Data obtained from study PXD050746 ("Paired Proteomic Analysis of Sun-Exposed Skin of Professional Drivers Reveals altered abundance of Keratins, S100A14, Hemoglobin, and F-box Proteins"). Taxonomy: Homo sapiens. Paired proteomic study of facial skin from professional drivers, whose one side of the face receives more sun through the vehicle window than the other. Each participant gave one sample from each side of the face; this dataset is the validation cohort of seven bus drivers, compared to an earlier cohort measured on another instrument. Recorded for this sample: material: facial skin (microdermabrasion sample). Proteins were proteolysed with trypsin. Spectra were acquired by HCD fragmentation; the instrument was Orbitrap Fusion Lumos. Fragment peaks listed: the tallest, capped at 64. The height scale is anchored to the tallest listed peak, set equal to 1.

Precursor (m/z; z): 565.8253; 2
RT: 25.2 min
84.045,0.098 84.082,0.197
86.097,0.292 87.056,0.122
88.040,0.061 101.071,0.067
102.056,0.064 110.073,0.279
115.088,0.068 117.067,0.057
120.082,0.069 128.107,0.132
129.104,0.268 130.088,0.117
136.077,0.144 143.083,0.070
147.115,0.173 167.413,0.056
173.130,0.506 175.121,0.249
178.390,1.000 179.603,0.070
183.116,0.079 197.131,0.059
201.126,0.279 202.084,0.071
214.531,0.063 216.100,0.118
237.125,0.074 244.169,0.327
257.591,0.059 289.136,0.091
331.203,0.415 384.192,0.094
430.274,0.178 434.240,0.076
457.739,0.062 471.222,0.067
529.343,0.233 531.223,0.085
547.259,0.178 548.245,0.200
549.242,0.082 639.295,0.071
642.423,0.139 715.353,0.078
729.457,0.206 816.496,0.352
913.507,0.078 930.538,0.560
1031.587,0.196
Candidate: VTNSSIVVSPK
Probability correct: 0.99
Mass error: +1.6 ppm
Backbone bonds with an ion: 10 of 10
Protein match: F-box only protein 6 (FBXO6, Q9NRD1)
Taxon: Homo sapiens
Annotated peaks:
mz,ion
147.115,y1 +K
244.169,y2 +P
331.203,y3 +S
430.274,y4 +V
529.343,y5 +V
642.423,y6 +I
729.457,y7 +S
816.496,y8 +S
930.538,y9 +N
1031.587,y10 +T
201.126,b2 +VT
129.104,y1-H2O
130.088,y1-NH3
913.507,y9-NH3
183.116,b2-H2O
384.192,b4-H2O
471.222,b5-H2O
173.130,a2
202.084,internal NS
216.100,internal TN
84.082,imm. K-NH3
86.097,imm. L/I
87.056,imm. N